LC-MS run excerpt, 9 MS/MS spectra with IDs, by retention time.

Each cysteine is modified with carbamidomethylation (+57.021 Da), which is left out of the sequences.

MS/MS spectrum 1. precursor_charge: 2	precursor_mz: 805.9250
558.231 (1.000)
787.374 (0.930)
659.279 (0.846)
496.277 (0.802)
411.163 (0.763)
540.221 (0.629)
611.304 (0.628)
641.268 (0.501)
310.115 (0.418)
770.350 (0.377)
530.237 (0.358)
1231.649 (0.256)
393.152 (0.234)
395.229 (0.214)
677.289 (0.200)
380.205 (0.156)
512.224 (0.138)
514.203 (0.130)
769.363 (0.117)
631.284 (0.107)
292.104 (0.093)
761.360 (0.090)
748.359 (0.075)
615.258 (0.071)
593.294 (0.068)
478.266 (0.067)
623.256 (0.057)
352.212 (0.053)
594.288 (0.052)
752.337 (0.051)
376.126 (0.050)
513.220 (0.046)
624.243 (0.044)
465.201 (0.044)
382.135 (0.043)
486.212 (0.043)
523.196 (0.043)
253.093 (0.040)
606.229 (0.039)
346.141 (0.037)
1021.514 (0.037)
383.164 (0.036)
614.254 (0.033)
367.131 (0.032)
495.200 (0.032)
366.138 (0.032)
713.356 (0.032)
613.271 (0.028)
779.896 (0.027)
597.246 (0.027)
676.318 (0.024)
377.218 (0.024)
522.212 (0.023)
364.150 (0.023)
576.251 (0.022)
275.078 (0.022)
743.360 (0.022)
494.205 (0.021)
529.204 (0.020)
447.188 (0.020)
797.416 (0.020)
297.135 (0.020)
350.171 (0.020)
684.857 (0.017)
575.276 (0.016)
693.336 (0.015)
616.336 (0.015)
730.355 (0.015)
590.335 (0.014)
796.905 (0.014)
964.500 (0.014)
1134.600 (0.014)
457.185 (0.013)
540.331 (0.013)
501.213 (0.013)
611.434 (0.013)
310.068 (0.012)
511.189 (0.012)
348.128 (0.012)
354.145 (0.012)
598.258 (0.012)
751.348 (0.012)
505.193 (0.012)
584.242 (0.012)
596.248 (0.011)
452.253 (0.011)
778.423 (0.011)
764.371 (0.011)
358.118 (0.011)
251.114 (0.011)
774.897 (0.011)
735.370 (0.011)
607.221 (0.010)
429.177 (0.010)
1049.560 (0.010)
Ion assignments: 1231.649: y12+, 380.205: b4+, 352.212: a4+, 1021.514: y10+, 713.356: y14++, 797.416: parent-NH3++, 684.857: y13++, 616.336: y12++, 590.335: b6+, 796.905: parent-H2O++, 964.500: y9+, 1134.600: y11+, 764.371: y7+
Call: GKGHPIGSLTQMGTAR
Estimated probability: 0.90
Formula: C67H115N23O21S | Share of listed intensity explained: 6% | Bonds covered: 7 of 15 | Protein: Myo-inositol-1-phosphate synthase (MXAN_0452, Q1DF51) | Taxon: Myxococcus xanthus | Order not shown by the fragments: G1-K2, S8-L9, T10-R16

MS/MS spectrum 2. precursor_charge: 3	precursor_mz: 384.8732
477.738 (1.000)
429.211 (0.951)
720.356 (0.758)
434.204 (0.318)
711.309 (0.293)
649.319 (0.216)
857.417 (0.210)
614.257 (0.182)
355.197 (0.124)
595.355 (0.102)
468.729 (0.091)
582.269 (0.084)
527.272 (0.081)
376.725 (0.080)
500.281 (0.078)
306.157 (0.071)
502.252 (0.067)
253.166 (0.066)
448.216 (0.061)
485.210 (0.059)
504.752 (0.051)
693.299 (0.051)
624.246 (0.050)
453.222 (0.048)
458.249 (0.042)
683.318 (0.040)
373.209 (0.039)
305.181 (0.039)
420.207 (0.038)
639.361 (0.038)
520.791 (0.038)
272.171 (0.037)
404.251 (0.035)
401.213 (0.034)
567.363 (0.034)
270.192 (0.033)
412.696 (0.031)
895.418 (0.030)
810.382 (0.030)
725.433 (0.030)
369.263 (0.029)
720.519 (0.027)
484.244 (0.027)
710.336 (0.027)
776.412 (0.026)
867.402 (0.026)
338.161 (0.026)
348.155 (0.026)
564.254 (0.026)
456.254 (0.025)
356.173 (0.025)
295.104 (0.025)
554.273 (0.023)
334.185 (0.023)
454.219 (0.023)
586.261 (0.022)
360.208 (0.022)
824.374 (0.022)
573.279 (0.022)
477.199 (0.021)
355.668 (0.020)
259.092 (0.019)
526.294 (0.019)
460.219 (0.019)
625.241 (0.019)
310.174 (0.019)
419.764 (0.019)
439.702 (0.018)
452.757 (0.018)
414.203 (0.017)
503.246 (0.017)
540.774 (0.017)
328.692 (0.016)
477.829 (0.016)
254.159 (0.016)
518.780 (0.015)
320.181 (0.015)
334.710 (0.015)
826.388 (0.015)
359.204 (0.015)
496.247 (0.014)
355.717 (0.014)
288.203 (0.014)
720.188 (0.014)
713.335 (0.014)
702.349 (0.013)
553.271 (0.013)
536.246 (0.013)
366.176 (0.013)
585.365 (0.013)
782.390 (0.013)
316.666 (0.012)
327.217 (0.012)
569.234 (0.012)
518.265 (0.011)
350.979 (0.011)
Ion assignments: 477.738: y8++, 429.211: y7++, 720.356: y6+, 711.309: int PHAFEE, 649.319: y5+, 857.417: y7+, 355.197: y3-H2O+, 468.729: y8-H2O++, 582.269: int PHAFE, 527.272: y9++, 306.157: int PHA, 502.252: y4+, 453.222: int PHAF, 373.209: y3+, 420.207: y7-H2O++, 484.244: y4-H2O+, 348.155: int AFE, 356.173: int HAF, 334.185: int VPH, 477.199: int AFEE, 259.092: int EE, 702.349: y6-H2O+, 518.265: y9-H2O++
Call: VVPHAFEEPK
Estimated probability: 0.99
Formula: C54H81N13O15 | Share of listed intensity explained: 63% | Bonds covered: 7 of 9 | Protein: Methylenetetrahydrofolate--tRNA-(uracil-5-)-methyltransferase TrmFO (trmFO, Q9S449) | Taxon: Myxococcus xanthus | Order not shown by the fragments: E8-K10
Apparently also in the isolation window: AAIANHDWPR, 3+, precursor 384.20. Ions: 272.171: y2+, 458.249: y3+, 573.279: y4+, 710.336: y5+, 895.418: y7+

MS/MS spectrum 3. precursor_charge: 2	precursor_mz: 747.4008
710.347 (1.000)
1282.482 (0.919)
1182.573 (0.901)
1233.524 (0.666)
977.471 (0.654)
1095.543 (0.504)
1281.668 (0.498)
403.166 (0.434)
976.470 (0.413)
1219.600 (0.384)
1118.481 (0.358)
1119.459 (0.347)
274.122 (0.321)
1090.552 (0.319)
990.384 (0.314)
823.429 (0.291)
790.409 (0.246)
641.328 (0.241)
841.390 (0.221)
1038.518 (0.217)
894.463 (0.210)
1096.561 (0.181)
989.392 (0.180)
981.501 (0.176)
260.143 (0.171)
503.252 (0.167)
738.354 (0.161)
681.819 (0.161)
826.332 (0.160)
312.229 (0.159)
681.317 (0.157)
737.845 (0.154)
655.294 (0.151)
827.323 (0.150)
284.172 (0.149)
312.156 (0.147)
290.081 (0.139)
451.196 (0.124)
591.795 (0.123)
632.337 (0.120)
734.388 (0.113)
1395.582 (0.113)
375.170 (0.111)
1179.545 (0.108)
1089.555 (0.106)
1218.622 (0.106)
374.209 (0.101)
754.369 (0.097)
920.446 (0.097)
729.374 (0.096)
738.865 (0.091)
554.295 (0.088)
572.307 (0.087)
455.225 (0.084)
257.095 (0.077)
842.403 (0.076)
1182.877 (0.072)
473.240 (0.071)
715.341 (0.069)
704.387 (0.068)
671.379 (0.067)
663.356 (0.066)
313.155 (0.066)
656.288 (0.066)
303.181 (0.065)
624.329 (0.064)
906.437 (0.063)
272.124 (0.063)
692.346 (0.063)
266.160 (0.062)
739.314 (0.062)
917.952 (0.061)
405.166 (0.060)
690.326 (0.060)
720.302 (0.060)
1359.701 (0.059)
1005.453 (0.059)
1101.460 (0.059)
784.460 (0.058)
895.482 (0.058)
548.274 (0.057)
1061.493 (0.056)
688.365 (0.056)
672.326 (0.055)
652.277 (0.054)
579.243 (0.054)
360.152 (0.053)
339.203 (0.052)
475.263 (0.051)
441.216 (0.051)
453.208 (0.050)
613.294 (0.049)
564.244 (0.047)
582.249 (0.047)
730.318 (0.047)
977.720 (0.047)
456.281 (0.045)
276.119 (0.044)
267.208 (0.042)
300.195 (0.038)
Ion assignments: 710.347: y6+, 1182.573: y12+, 1095.543: y11+, 823.429: y7+, 641.328: y13++, 1038.518: y10+, 894.463: y8+, 981.501: y9+, 312.229: b3+, 284.172: y2+, 591.795: y12++, 671.379: b8+, 692.346: y6-H2O+, 266.160: y2-H2O+, 784.460: b9+, 548.274: y11++, 613.294: y5+, 564.244: int PDDVH, 456.281: b5+, 300.195: int IVS
Call: VIVSGGSALPDDVHK
Estimated probability: 0.99
Formula: C65H108N18O22 | Share of listed intensity explained: 27% | Bonds covered: 10 of 14 | Protein: Long-chain-fatty-acid CoA ligase (MXAN_1528, Q1DC43) | Taxon: Myxococcus xanthus | Order not shown by the fragments: V1-I2, D11-V13, H14-K15
Apparently also in the isolation window: LCEIGEGTSEIQR, 2+, precursor 746.36. Ions: 274.122: b2+, 403.166: b3+, 632.337: y5+, 790.409: y7+, 976.470: y9+, 1089.555: y10+

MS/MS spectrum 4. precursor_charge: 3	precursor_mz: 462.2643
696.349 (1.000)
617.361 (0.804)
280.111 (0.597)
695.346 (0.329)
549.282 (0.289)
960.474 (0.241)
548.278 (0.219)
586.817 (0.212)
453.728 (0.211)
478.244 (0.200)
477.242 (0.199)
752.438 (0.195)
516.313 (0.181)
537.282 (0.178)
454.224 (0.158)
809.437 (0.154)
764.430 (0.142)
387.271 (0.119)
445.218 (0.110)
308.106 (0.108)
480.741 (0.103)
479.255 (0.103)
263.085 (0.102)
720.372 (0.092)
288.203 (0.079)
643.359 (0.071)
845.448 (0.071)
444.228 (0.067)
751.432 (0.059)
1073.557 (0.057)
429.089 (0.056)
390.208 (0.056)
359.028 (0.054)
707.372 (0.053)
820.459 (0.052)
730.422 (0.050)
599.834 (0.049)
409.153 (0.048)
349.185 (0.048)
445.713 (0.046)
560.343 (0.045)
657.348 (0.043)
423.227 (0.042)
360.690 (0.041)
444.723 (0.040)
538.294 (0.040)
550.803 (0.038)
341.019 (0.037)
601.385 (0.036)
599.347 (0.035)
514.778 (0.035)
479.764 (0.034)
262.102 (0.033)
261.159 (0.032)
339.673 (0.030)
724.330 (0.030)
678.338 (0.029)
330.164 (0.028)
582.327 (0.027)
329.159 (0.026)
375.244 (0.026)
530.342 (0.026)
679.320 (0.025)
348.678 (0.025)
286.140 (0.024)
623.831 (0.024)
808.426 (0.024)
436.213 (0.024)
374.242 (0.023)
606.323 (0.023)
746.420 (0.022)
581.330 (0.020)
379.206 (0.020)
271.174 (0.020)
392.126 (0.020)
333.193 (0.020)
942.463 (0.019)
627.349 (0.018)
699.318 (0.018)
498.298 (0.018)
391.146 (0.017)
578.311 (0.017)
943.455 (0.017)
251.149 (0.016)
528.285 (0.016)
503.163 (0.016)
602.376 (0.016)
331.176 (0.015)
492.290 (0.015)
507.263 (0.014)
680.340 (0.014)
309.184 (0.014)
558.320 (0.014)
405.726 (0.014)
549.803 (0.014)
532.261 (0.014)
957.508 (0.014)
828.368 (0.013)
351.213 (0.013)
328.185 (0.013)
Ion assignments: 960.474: y8+, 586.817: y10++, 537.282: y9++, 480.741: y8++, 643.359: y11++, 845.448: y7+, 1073.557: y9+, 730.422: y6+, 423.227: y7++, 530.342: y4+, 942.463: y8-H2O+, 943.455: y8-NH3+
Call: VLVIDDEANLRK
Estimated probability: 0.90
Formula: C60H105N17O20 | Share of listed intensity explained: 13% | Bonds covered: 7 of 11 | Protein: Sigma-54 dependent DNA-binding response regulator (MXAN_3555, Q1D6H5) | Taxon: Myxococcus xanthus | Order not shown by the fragments: E7-A8, N9-K12
Apparently also in the isolation window: ILFASGSAR, 2+, precursor 461.26. Ions: 374.242: b3+, 390.208: y4+, 477.242: y5+, 548.278: y6+, 695.346: y7+, 808.426: y8+

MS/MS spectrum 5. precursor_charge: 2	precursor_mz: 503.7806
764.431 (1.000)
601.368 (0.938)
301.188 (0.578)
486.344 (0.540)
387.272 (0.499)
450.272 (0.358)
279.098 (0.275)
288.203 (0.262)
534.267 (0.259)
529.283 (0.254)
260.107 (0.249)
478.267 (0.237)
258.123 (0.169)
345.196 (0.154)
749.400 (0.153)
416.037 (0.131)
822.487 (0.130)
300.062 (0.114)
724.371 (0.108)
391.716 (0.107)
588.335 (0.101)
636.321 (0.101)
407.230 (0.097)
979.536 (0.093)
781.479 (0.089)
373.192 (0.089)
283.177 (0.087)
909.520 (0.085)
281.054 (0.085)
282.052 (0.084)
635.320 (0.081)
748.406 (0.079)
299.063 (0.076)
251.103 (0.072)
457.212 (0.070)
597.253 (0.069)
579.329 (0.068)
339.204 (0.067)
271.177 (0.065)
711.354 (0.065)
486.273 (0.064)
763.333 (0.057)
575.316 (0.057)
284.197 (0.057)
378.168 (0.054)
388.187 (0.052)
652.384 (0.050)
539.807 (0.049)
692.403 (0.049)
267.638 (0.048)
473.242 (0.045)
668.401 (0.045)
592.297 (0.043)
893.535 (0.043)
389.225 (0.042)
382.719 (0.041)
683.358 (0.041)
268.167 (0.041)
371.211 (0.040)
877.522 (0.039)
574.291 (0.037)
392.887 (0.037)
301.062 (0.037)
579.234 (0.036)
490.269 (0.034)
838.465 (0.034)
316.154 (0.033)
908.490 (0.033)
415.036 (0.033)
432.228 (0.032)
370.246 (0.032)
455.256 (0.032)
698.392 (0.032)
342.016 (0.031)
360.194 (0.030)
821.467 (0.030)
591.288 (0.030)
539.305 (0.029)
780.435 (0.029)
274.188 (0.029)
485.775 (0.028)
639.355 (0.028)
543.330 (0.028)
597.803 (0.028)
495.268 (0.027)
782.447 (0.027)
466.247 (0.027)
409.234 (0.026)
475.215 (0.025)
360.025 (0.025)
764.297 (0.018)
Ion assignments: 764.431: y6+, 601.368: y5+, 301.188: y5++, 486.344: y4+, 387.272: y3+, 279.098: int YD, 288.203: y2+, 251.103: int YD-CO, 271.177: y2-NH3+, 378.168: int YDV, 388.187: b3-H2O+, 382.719: y6++, 877.522: y7+, 370.246: y3-NH3+, 495.268: parent-NH3++
Call: ELYDVVLR
Estimated probability: 0.99
Formula: C46H75N11O14 | Share of listed intensity explained: 45% | Bonds covered: 6 of 7 | Order not shown by the fragments: L7-R8

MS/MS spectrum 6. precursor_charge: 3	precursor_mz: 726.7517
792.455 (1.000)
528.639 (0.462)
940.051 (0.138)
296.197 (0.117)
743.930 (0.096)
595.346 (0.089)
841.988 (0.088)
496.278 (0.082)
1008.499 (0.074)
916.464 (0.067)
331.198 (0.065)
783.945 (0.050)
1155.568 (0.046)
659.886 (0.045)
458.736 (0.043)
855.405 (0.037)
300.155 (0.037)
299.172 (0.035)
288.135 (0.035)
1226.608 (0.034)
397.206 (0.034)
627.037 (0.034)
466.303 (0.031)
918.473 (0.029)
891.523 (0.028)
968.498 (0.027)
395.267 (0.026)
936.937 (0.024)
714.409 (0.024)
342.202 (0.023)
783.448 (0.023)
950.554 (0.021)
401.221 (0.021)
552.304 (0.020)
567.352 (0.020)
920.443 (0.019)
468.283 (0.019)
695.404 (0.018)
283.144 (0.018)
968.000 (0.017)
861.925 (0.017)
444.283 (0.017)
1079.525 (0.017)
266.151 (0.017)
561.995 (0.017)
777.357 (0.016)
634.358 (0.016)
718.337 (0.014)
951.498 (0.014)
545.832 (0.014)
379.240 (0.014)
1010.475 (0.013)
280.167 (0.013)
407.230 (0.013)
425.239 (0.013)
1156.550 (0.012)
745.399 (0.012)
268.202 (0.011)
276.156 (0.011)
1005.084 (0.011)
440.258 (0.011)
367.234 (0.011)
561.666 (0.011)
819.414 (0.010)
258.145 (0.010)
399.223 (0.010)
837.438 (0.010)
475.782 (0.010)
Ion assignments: 792.455: y16++, 940.051: y19++, 296.197: int PVV, 743.930: y15++, 595.346: b6+, 841.988: y17++, 496.278: b5+, 783.945: y16-NH3++, 659.886: y13++, 300.155: b3+, 397.206: b4+, 627.037: y19+++, 891.523: y18++, 783.448: y16-H2O++, 950.554: y9+, 567.352: a6+, 468.283: a5+, 695.404: y14++, 266.151: int PPA, 425.239: int EPVV, 475.782: y9++
Call: VAEPVVPPAPSAIPPGLRPSAR
Estimated probability: 0.90
Formula: C99H164N28O27 | Share of listed intensity explained: 57% | Bonds covered: 8 of 21 | Protein: FHA domain protein (MXAN_3203, Q1D7G9) | Taxon: Myxococcus xanthus | Order not shown by the fragments: V1-E3, P10-I13, P14-R22
Apparently also in the isolation window: LEVLGDEKTLYPDVEETVK, 3+, precursor 726.38. Ions: 342.202: b3+, 819.414: y7+, 916.464: y8+, 1079.525: y9+

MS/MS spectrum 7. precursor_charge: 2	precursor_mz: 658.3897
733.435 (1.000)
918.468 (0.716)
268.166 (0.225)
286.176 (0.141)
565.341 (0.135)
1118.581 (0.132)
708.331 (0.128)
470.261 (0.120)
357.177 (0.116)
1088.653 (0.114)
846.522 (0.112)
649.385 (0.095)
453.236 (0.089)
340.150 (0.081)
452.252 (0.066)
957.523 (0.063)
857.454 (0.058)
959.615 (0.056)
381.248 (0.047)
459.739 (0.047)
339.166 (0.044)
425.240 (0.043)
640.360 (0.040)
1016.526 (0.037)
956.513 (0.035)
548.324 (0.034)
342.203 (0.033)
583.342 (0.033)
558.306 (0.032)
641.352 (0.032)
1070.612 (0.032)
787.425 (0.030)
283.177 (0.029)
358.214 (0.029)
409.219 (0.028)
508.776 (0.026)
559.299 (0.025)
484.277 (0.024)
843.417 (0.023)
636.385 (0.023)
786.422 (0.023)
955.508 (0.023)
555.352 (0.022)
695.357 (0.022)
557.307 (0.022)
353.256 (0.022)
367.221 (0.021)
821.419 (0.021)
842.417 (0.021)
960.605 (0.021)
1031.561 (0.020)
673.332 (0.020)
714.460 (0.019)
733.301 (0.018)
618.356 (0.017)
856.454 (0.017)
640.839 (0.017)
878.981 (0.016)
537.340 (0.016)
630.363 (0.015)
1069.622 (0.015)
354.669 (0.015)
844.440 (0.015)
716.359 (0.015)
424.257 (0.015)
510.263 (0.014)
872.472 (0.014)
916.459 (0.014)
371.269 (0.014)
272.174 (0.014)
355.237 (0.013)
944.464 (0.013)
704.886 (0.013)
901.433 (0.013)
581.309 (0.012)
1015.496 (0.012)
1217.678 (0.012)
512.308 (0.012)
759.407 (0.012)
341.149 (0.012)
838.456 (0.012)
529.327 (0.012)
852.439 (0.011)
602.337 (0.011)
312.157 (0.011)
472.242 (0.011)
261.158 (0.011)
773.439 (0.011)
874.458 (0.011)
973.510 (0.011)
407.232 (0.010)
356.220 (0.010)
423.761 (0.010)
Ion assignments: 733.435: y7+, 565.341: y5+, 470.261: b4+, 357.177: b3+, 1088.653: y10+, 846.522: y8+, 649.385: parent-H2O++, 453.236: b4-NH3+, 340.150: b3-NH3+, 452.252: b4-H2O+, 959.615: y9+, 339.166: b3-H2O+, 548.324: y5-NH3+, 342.203: int VEL, 583.342: b5+, 636.385: y6+, 555.352: a5+, 367.221: y7++, 356.220: int ELL, 423.761: y8++
Call: QVELLPAPPPVR
Estimated probability: 0.99
Formula: C61H102N16O16 | Share of listed intensity explained: 45% | Bonds covered: 6 of 11 | Protein: Glutamate synthase, small subunit (MXAN_3918, Q1D5H5) | Taxon: Myxococcus xanthus | Order not shown by the fragments: Q1-V2, P8-R12
Apparently also in the isolation window: VVSIPLPSDAYR, 2+, precursor 658.86. Ions: 286.176: b3+, 409.219: y3+, 708.331: y6+, 821.419: y7+, 918.468: y8+, 1118.581: y10+

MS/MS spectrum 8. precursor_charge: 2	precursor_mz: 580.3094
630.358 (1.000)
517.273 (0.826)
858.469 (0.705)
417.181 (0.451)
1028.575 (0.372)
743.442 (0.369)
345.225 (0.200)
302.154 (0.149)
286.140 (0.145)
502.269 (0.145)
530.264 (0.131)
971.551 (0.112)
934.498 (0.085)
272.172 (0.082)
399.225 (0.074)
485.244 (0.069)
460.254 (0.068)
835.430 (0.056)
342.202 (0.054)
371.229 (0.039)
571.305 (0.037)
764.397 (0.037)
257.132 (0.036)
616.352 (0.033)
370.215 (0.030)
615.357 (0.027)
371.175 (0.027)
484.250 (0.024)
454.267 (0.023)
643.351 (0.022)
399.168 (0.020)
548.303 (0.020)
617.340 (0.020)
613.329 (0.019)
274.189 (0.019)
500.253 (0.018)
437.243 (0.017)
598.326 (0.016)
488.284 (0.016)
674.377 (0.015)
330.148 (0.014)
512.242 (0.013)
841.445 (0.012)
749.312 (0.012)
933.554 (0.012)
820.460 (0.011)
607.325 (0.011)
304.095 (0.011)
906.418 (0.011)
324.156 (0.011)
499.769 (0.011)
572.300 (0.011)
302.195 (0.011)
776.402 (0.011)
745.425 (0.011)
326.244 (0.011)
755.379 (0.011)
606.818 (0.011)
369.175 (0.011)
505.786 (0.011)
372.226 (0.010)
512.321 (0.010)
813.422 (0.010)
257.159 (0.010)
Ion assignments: 630.358: y6+, 517.273: y5+, 858.469: y8+, 417.181: b4+, 1028.575: y10+, 743.442: y7+, 345.225: y3+, 302.154: b3+, 286.140: int GLD, 502.269: a5+, 530.264: b5+, 971.551: y9+, 399.225: int GLDI, 460.254: y4+, 342.202: int LDI, 571.305: parent-H2O++, 615.357: a6+, 643.351: b6+, 399.168: b4-H2O+, 613.329: y6-NH3+, 274.189: y2+, 841.445: y8-NH3+, 505.786: y10-H2O++, 372.226: y7++, 257.159: y2-NH3+
Call: MGLDILGDAVR
Estimated probability: 0.99
Formula: C49H86N14O16S | Share of listed intensity explained: 85% | Bonds covered: 9 of 10 | Protein: Peptidase, M16 (Pitrilysin) family (MXAN_1141, Q1DD72) | Taxon: Myxococcus xanthus | Order not shown by the fragments: V10-R11

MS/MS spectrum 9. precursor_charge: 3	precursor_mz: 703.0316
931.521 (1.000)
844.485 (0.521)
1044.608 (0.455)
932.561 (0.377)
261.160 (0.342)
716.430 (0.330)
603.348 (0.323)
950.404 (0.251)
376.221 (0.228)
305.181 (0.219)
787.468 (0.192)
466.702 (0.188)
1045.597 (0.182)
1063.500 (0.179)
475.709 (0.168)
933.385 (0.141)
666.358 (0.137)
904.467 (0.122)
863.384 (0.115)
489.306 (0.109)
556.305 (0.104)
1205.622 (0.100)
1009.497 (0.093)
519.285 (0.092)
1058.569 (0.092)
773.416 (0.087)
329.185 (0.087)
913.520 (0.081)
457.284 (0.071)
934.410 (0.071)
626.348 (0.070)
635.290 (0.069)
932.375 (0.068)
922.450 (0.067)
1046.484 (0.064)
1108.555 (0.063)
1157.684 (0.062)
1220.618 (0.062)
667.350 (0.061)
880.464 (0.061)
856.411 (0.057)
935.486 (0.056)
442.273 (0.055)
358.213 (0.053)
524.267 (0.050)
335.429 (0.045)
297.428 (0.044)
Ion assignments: 931.521: y10+, 844.485: y9+, 1044.608: y11+, 261.160: b2+, 716.430: y7+, 603.348: y6+, 950.404: b10+, 376.221: y4+, 305.181: y3+, 787.468: y8+, 1063.500: b11+, 933.385: b10-NH3+, 863.384: b9+, 489.306: y5+, 913.520: y10-H2O+, 635.290: b6+, 932.375: b10-H2O+, 1157.684: y12+, 358.213: y4-H2O+
Call: FLMDGAGGNSLLSGALNLATGK
Estimated probability: 0.99
Formula: C91H151N25O30S | Share of listed intensity explained: 63% | Bonds covered: 13 of 21 | Protein: Uncharacterized protein (MXAN_4552, Q1D3Q3) | Taxon: Myxococcus xanthus | Order not shown by the fragments: F1-L2, M3-A6, G7-N9, T20-K22

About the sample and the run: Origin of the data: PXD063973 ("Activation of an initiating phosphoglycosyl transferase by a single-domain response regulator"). Organism of origin: Myxococcus xanthus DK 1622. The study asks how the phosphorylated single-domain response regulator EpsW activates exopolysaccharide biosynthesis in Myxococcus xanthus. It compares whole-cell proteomes of an epsW deletion mutant and wild type, and uses MiniTurbo proximity labelling (mTurbo-EpsW versus an sfGFP-mTurbo control) in wild type, difE and difD difG mutant backgrounds to find EpsW interaction partners. Sample conditions: strain: DK1622 background; material: cells. The protease here was trypsin. Tandem mass spectra were obtained on Orbitrap Exploris 480 by means of HCD fragmentation.